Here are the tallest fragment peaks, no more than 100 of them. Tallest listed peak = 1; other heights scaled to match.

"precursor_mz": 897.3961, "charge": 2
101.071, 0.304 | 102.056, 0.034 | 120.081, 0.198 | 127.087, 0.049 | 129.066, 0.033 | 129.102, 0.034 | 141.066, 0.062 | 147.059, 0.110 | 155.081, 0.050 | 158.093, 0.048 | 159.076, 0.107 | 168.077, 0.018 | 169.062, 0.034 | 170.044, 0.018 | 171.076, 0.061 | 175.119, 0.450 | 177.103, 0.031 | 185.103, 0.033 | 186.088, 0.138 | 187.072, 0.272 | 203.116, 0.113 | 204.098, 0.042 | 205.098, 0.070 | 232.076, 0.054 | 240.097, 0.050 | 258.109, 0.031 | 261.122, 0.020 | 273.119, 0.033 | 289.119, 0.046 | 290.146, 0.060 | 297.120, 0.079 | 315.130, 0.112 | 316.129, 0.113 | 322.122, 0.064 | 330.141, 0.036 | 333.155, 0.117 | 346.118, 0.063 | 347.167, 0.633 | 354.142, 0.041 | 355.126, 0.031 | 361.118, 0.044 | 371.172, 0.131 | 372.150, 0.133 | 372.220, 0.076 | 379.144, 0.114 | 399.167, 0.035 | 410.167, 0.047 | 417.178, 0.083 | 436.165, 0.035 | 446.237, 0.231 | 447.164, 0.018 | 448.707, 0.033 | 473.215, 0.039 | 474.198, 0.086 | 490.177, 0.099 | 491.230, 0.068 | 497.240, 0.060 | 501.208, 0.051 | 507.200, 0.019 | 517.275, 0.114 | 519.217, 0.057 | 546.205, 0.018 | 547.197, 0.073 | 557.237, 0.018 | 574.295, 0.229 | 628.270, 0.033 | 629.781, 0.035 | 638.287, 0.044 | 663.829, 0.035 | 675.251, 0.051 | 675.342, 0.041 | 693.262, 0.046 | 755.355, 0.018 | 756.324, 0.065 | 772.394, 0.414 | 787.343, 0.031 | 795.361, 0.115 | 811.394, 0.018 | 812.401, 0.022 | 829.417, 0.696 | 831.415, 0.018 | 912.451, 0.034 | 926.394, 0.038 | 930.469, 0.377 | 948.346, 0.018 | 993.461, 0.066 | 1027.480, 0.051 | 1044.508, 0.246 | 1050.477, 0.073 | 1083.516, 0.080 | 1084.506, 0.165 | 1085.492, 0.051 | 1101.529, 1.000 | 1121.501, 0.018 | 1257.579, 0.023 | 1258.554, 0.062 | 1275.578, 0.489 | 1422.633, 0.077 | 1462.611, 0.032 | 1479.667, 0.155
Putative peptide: (carb)-GEQGFMGNTGPTGAVGDR (0.99)
Modified residues: carbamylation on the N-terminus | Theoretical neutral mass: 1792.7799 Da | Precursor error: -1.2 ppm | Explained intensity: 62% | Cleavages seen: 12 of 17 | From protein: Collagen alpha-2(IV) chain (COL4A2, P08572) | Location: 1350-1367 | Taxon: Homo sapiens | Order not shown by the fragments: G1-M6
Ions assigned:
- 1101.529: y12
- 829.417: y9
- 347.167: y3
- 175.119: y1
- 772.394: y8
- 930.469: y10
- 101.071: imm(Q)
- 1044.508: y11
- 446.237: y4
- 574.295: y6
- 120.081: imm(F)
- 1084.506: y12-17
- 186.088: int. QG
- 333.155: int. QGF
- 517.275: y5
- 315.130: int. EQG
- 159.076: int. TG
- 1083.516: y12-18
- 297.120: int. EQG-18
- 205.098: int. GF
- 141.066: int. TG-18
- 290.146: y2
- 1027.480: y11-17
- 675.251: b6-18
- 155.081: int. GP
- 240.097: int. EQ-18
- 127.087: int. GP-28
- 158.093: y1-17
- 693.262: b6
- 675.342: y7
- 330.141: a3
- 912.451: y10-18
- 102.056: imm(E)
- 129.066: int. GA
- 273.119: y2-17
- 177.103: int. GF-28
- 258.109: int. EQ
- 948.346: b9-17

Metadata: The specimen is from Homo sapiens. The sample: run type: fraction series; material: post-mortem brain tissue; clinical group: dementia; fraction: ERLIC fraction 09. Protease: trypsin. The fragmentation method was HCD.